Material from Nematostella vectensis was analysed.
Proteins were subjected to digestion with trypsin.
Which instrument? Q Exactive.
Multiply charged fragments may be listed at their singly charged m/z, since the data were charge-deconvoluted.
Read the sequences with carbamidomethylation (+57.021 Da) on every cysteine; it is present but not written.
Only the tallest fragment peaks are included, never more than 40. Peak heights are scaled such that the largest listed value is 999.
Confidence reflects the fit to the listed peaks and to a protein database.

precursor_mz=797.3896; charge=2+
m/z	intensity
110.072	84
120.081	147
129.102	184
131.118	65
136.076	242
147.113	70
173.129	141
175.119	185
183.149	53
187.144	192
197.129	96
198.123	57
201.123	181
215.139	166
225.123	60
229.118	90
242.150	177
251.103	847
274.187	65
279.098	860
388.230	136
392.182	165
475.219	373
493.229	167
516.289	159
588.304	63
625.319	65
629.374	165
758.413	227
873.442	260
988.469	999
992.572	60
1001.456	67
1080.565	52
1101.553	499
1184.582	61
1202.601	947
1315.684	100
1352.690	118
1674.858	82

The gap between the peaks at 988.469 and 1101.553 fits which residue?
A difference of 113.084 is observed; it matches leucine or isoleucine (L/I), residue mass 113.084.

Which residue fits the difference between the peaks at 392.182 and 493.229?
The spacing of 101.047 matches threonine (T), whose residue mass is 101.048.

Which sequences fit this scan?
DYITIDDELQNVR - high

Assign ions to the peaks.
175.12 -> y(1), 274.19 -> y(2), 388.23 -> y(3), 516.29 -> y(4), 629.37 -> y(5), 758.41 -> y(6), 873.44 -> y(7), 988.47 -> y(8), 1101.55 -> y(9), 1202.60 -> y(10), 1315.68 -> y(11), 279.10 -> b(2), 392.18 -> b(3), 493.23 -> b(4), 1184.58 -> y(10)-H2O, 475.22 -> b(4)-H2O, 588.30 -> b(5)-H2O, 251.10 -> a(2), 187.14 -> IT-CO internal, 197.13 -> IT-H2O internal, 201.12 -> ID-CO internal, 215.14 -> IT internal, 229.12 -> ID internal, 242.15 -> LQ internal, 136.08 -> imm Y

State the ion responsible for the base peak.
m/z 988.469, ion y(8), the last 8 residues (DDELQNVR), charge 1+.

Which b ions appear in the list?
b2, b3 and b4.

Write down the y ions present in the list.
y1, y2, y3, y4, y5, y6, y7, y8, y9, y10 and y11.